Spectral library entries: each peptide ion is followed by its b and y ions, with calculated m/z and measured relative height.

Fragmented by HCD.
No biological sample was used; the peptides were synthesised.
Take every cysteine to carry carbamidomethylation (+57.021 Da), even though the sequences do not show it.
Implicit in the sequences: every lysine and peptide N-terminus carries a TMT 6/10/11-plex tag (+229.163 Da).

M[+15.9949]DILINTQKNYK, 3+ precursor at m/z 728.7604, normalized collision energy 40
376.276 86 y1
377.206 8 b1
492.233 33 b2
505.824 26 y4++
539.339 63 y2
569.853 26 y5++
605.317 24 b3
620.377 31 y6++
653.382 100 y3
677.398 53 y7++
718.401 30 b4
733.940 58 y8++
790.482 39 y9++
831.485 17 b5
847.024 35 y10++
904.538 37 y11++
1010.640 38 y4
1138.698 19 y5
1239.746 25 y6
1353.789 40 y7
1466.873 14 y8
1808.068 22 y11
1808.998 14 b11

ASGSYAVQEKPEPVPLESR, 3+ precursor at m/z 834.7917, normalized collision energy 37
175.119 35 y1
262.151 92 y2
301.207 31 b1
388.239 15 b2
391.194 6 y3
445.261 8 b3
532.293 27 b4
601.330 54 y5
690.906 33 y10++
695.356 38 b5
700.399 4 y6
740.414 85 b10++
755.427 10 y11++
766.393 62 b6
788.940 4 b11++
797.452 81 y7
819.457 10 y12++
853.462 46 b12++
865.462 42 b7
868.991 8 y13++
901.988 12 b13++
904.509 6 y14++
926.494 8 y8
951.522 40 b14++
986.041 2 y15++
993.520 21 b8
1023.547 100 y9
1029.557 2 y16++
1056.591 4 b16++
1058.068 4 y17++
1101.584 10 y18++
1121.112 8 b17++
1122.563 25 b9
1164.628 12 b18++
1380.805 6 y10
1479.821 2 b10
1509.847 4 y11
1637.906 4 y12

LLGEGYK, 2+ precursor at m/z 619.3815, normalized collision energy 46
343.254 100 b1
376.276 40 y1
456.338 30 b2
513.360 23 b3
539.339 14 y2
596.361 35 y3
642.402 23 b4
699.424 15 b5
725.403 7 y4
782.425 25 y5
862.487 3 b6
895.509 17 y6

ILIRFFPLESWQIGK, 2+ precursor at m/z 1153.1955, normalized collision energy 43
343.254 100 b1
376.276 28 y1
433.297 37 y2
456.338 75 b2
546.381 17 y3
558.860 2 b7++
569.422 36 b3
615.402 2 b8++
674.440 7 y4
679.924 5 b9++
725.523 14 b4
860.519 4 y5
872.592 3 b5
880.508 2 b12++
947.551 5 y6
1019.660 3 b6
1076.594 2 y7
1229.797 2 b8
1286.731 4 y9
1358.840 9 b9
1445.872 3 b10

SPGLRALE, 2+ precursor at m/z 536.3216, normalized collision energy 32
148.060 18 y1
261.145 22 y2
317.202 100 b1
332.182 4 y3
370.734 93 b5++
378.224 5 y7++
406.253 27 b6++
462.795 88 b7++
471.276 31 b3
488.283 5 y4
584.361 27 b4
658.388 4 y6
755.441 92 y7

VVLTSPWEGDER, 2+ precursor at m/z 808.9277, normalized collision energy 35
175.119 20 y1
304.162 100 y2
329.239 48 b1
419.188 1 y3
428.307 37 b2
476.210 15 y4
541.391 24 b3
605.253 1 y5
642.439 19 b4
729.471 22 b5
888.385 12 y7
975.417 10 y8
1012.603 4 b7
1076.464 14 y9
1141.646 7 b8
1189.548 16 y10
1198.667 1 b9
1288.617 24 y11
1313.694 18 b10
1442.736 3 b11

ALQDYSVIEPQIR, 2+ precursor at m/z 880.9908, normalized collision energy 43
175.119 43 y1
288.203 7 y2
301.207 74 b1
414.291 31 b2
416.262 2 y3
513.314 100 y4
542.350 20 b3
642.357 5 y5
657.377 62 b4
755.441 6 y6
820.440 15 b5
854.509 4 y7
907.472 28 b6
941.541 8 y8
1006.541 13 b7
1104.605 25 y9
1119.625 3 b8
1219.632 4 y10
1248.667 5 b9
1347.690 3 y11
1460.774 4 y12

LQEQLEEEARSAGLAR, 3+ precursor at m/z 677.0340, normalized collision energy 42
175.119 100 y1
246.156 10 y2
343.254 44 b1
359.240 3 y3
365.720 3 y7++
401.238 51 y8++
416.262 14 y4
465.759 15 y9++
471.313 41 b2
487.299 15 y5
530.281 18 y10++
574.331 35 y6
594.802 3 y11++
600.355 38 b3
651.344 4 y12++
715.373 8 y13++
728.414 44 b4
730.432 2 y7
779.895 5 y14++
801.469 2 y8
807.420 1 b12++
835.931 14 b13++
841.498 11 b5
843.924 6 y15++
892.473 4 b14++
927.992 7 b15++
930.512 1 y9
970.541 9 b6
1099.583 6 b7
1188.597 1 y11
1228.626 3 b8
1299.663 1 b9
1301.681 1 y12

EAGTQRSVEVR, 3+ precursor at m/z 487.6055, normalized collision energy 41
175.119 98 y1
274.187 100 y2
359.213 18 b1
403.230 12 y3
430.250 19 b2
436.743 17 b6++
437.249 9 y7++
480.259 15 b7++
487.271 41 b3
502.298 10 y4
516.283 15 y9++
529.793 14 b8++
551.802 16 y10++
588.319 23 b4
589.330 44 y5
594.315 52 b9++
716.378 12 b5

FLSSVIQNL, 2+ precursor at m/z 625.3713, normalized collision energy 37
132.102 8 y1
246.145 10 y2
374.203 2 y3
377.239 13 b1
490.323 11 b2
577.355 15 b3
664.387 78 b4
763.455 100 b5
876.539 35 b6
1004.598 9 b7

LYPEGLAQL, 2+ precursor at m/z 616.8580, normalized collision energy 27
132.102 3 y1
260.160 34 y2
331.198 12 y3
343.254 3 b1
506.318 22 b2
727.398 4 y7
732.413 16 b4
789.434 100 b5
902.518 87 b6
973.556 79 b7
1101.614 6 b8

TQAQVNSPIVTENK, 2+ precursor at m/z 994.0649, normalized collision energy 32
331.218 31 b1
376.276 38 y1
459.276 54 b2
490.319 54 y2
530.314 46 b3
619.361 31 y3
658.372 100 b4
720.409 69 y4
757.441 62 b5
819.477 38 y5
871.484 54 b6
958.516 62 b7
1029.614 69 y7
1116.646 31 y8
1168.652 23 b9
1230.689 46 y9
1267.721 23 b10
1329.758 23 y10
1457.816 15 y11
1497.811 8 b12
1528.853 8 y12

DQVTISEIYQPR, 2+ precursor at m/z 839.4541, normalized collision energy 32
175.119 19 y1
272.172 48 y2
345.197 100 b1
400.230 15 y3
473.256 78 b2
563.294 16 y4
572.324 64 b3
673.372 52 b4
676.378 42 y5
786.456 44 b5
805.420 12 y6
873.488 23 b6
892.452 48 y7
1002.531 79 b7
1005.536 30 y8
1106.584 69 y9
1115.615 54 b8
1205.652 29 y10
1278.678 26 b9
1333.711 46 y11
1406.736 25 b10
1503.789 11 b11

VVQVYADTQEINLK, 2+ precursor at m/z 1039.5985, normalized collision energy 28
329.239 72 b1
376.276 66 y1
428.307 75 b2
489.360 26 y2
556.366 78 b3
603.403 53 y3
655.434 100 b4
716.487 34 y4
818.497 45 b5
845.529 21 y5
889.534 41 b6
973.588 14 y6
1004.561 77 b7
1074.636 80 y7
1105.609 16 b8
1189.663 35 y8
1233.668 15 b9
1260.700 50 y9
1362.710 24 b10
1423.763 60 y10
1475.794 20 b11
1522.831 22 y11
1589.837 11 b12
1650.890 15 y12
1702.921 13 b13
1749.958 18 y13